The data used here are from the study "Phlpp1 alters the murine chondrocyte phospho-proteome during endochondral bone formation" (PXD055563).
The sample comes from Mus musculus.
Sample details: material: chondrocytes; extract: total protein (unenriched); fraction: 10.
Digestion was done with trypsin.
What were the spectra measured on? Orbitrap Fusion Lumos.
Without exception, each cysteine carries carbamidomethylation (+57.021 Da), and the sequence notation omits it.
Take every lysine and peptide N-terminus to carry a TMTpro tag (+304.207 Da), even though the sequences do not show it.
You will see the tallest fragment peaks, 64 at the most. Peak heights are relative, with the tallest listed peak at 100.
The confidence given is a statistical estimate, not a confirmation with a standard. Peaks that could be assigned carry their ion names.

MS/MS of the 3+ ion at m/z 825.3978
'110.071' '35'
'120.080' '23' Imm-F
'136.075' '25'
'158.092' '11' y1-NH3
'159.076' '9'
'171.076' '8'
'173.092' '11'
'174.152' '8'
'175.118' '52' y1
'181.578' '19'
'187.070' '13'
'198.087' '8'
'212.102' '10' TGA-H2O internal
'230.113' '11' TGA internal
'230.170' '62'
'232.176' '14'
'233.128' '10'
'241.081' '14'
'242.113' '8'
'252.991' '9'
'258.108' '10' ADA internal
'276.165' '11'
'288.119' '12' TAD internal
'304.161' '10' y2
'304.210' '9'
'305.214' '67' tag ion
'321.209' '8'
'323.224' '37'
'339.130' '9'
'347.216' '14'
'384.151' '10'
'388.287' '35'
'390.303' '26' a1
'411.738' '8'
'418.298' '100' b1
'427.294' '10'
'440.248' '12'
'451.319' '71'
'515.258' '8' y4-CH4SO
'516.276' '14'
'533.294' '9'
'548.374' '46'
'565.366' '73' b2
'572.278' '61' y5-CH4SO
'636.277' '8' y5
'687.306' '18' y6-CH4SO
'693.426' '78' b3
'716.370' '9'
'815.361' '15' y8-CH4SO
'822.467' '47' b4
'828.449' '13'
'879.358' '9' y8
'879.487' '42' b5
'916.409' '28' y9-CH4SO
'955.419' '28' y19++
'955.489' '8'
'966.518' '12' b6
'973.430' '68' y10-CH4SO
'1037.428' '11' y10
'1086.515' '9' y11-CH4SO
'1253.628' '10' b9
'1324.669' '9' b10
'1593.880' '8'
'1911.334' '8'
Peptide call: LFQEGSTADALGTGADGQM(+15.99)ER (confidence 99%)
Calculated mass: 2473.1716 Da
Precursor error: -0.0 ppm
Explained intensity: 59%
Cleavages seen: 13 of 20
Residues the ladder does not order: T7-D9, G12-T13, G14-D16, G17-M19